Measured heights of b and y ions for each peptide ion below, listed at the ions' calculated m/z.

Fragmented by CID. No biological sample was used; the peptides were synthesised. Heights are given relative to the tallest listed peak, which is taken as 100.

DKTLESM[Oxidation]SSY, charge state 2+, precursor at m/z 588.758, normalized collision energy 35
BEGIN PEAKS
182.081,"32" (y(1))
244.129,"21" (b(2))
269.113,"21" (y(2))
337.671,"1" (b(6)^2)
345.177,"15" (b(3))
356.145,"33" (y(3))
411.189,"1" (b(7)^2)
454.705,"3" (b(8)^2)
458.261,"65" (b(4))
498.221,"32" (b(9)^2)
503.181,"27" (y(4))
531.245,"4" (y(9)^2)
674.336,"27" (b(6))
719.255,"63" (y(6))
821.371,"57" (b(7))
832.339,"11" (y(7))
908.403,"32" (b(8))
933.387,"57" (y(8))
995.435,"100" (b(9))
END PEAKS

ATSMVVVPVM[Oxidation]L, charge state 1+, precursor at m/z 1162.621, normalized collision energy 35
BEGIN PEAKS
475.258,"100" (y(4))
490.233,"3" (b(5))
574.327,"21" (y(5))
589.301,"10" (b(6))
673.395,"5" (y(6))
688.370,"36" (b(7))
785.423,"4" (b(8))
884.491,"11" (b(9))
903.504,"2" (y(8))
990.536,"1" (y(9))
1031.526,"19" (b(10))
END PEAKS

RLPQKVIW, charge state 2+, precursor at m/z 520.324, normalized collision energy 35
BEGIN PEAKS
205.097,"23" (y(1))
270.192,"24" (b(2))
312.203,"4" (b(5)^2)
318.181,"38" (y(2))
361.737,"36" (b(6)^2)
367.245,"3" (b(3))
385.732,"1" (y(6)^2)
417.250,"3" (y(3))
418.279,"100" (b(7)^2)
442.274,"3" (y(7)^2)
495.304,"28" (b(4))
545.345,"3" (y(4))
623.399,"35" (b(5))
722.467,"71" (b(6))
770.456,"4" (y(6))
835.551,"26" (b(7))
883.540,"3" (y(7))
END PEAKS

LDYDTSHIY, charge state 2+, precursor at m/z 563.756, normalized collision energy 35
BEGIN PEAKS
182.081,"17" (y(1))
229.118,"35" (b(2))
295.165,"7" (y(2))
310.656,"4" (y(5)^2)
392.182,"11" (b(3))
416.677,"3" (b(7)^2)
432.224,"9" (y(3))
449.701,"16" (y(7)^2)
473.219,"13" (b(8)^2)
507.209,"15" (b(4))
519.256,"19" (y(4))
608.256,"6" (b(5))
620.304,"28" (y(5))
695.288,"2" (b(6))
735.331,"36" (y(6))
832.347,"11" (b(7))
898.394,"100" (y(7))
945.431,"33" (b(8))
1013.421,"13" (y(8))
END PEAKS

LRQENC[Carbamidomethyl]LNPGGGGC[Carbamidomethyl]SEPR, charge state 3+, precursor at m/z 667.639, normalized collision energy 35
BEGIN PEAKS
272.172,"7" (y(2))
401.214,"3" (y(3))
457.729,"7" (b(7)^2)
487.211,"100" (y(10)^2)
488.246,"15" (y(4))
514.751,"35" (b(8)^2)
527.294,"2" (b(4))
544.233,"12" (y(11)^2)
563.277,"4" (b(9)^2)
591.788,"11" (b(10)^2)
600.775,"2" (y(12)^2)
620.299,"8" (b(11)^2)
641.337,"3" (b(5))
648.277,"5" (y(5))
705.298,"4" (y(6))
757.335,"3" (b(14)^2)
762.320,"7" (y(7))
800.851,"1" (b(15)^2)
801.367,"4" (b(6))
802.333,"2" (y(15)^2)
819.341,"11" (y(8))
865.373,"10" (b(16)^2)
866.362,"4" (y(16)^2)
876.363,"7" (y(9))
914.451,"7" (b(7))
973.416,"46" (y(10))
1028.494,"38" (b(8))
1087.458,"7" (y(11))
END PEAKS

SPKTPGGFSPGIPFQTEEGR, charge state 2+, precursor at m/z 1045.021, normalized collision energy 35
BEGIN PEAKS
313.187,"2" (b(3))
361.183,"2" (y(3))
414.235,"12" (b(4))
490.226,"1" (y(4))
511.287,"1" (b(5))
591.273,"4" (y(5))
625.330,"1" (b(7))
685.859,"2" (b(14)^2)
719.332,"2" (y(6))
772.399,"5" (b(8))
838.407,"28" (y(16)^2)
859.431,"8" (b(9))
866.400,"2" (y(7))
888.931,"16" (y(17)^2)
929.455,"2" (b(18)^2)
952.979,"100" (y(18)^2)
956.484,"1" (b(10))
957.965,"1" (b(19)^2)
963.453,"84" (y(8))
1001.505,"2" (y(19)^2)
1013.505,"6" (b(11))
1076.537,"2" (y(9))
1126.589,"31" (b(12))
1133.559,"4" (y(10))
1230.611,"42" (y(11))
1317.643,"19" (y(12))
1370.710,"1" (b(14))
1464.712,"4" (y(13))
1498.769,"2" (b(15))
1521.733,"3" (y(14))
1578.755,"4" (y(15))
1675.807,"60" (y(16))
1728.859,"1" (b(17))
1776.855,"8" (y(17))
1857.902,"2" (b(18))
END PEAKS

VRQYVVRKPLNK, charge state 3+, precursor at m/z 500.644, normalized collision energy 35
BEGIN PEAKS
147.113,"1" (y(1))
256.177,"2" (b(2))
261.156,"2" (y(2))
323.687,"2" (b(5)^2)
384.235,"2" (b(3))
427.782,"2" (y(7)^2)
451.272,"7" (b(7)^2)
471.293,"4" (y(4))
515.319,"5" (b(8)^2)
547.299,"6" (b(4))
558.848,"2" (y(9)^2)
563.846,"3" (b(9)^2)
599.388,"2" (y(5))
620.388,"39" (b(10)^2)
622.877,"14" (y(10)^2)
646.367,"6" (b(5))
677.409,"100" (b(11)^2)
745.436,"2" (b(6))
854.557,"2" (y(7))
END PEAKS

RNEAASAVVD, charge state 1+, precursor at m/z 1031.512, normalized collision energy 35
BEGIN PEAKS
400.194,"9" (b(3))
471.231,"2" (b(4))
542.268,"4" (b(5))
629.300,"5" (b(6))
700.337,"7" (b(7))
799.406,"25" (b(8))
898.474,"100" (b(9))
END PEAKS

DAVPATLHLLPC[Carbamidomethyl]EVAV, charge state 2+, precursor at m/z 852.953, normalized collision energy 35
BEGIN PEAKS
674.318,"74" (y(6))
709.361,"14" (b(13)^2)
710.387,"20" (y(13)^2)
758.895,"43" (b(14)^2)
787.402,"2" (y(7))
794.414,"51" (b(15)^2)
918.504,"3" (b(9))
1031.588,"100" (b(10))
1037.545,"1" (y(9))
1128.641,"1" (b(11))
1417.714,"2" (b(13))
1419.766,"4" (y(13))
END PEAKS

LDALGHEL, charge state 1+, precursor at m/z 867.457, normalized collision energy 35
BEGIN PEAKS
398.203,"12" (y(3))
455.225,"13" (y(4))
568.309,"11" (y(5))
607.320,"49" (b(6))
639.346,"37" (y(6))
736.362,"100" (b(7))
754.373,"8" (y(7))
END PEAKS

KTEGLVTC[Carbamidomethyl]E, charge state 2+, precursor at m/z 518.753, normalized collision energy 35
BEGIN PEAKS
148.060,"2" (y(1))
230.150,"2" (b(2))
308.091,"31" (y(2))
359.193,"5" (b(3))
365.211,"2" (b(7)^2)
409.139,"77" (y(3))
416.214,"2" (b(4))
445.226,"7" (b(8)^2)
508.207,"61" (y(4))
529.298,"66" (b(5))
621.291,"2" (y(5))
628.366,"100" (b(6))
678.313,"8" (y(6))
729.414,"37" (b(7))
807.355,"5" (y(7))
889.445,"30" (b(8))
END PEAKS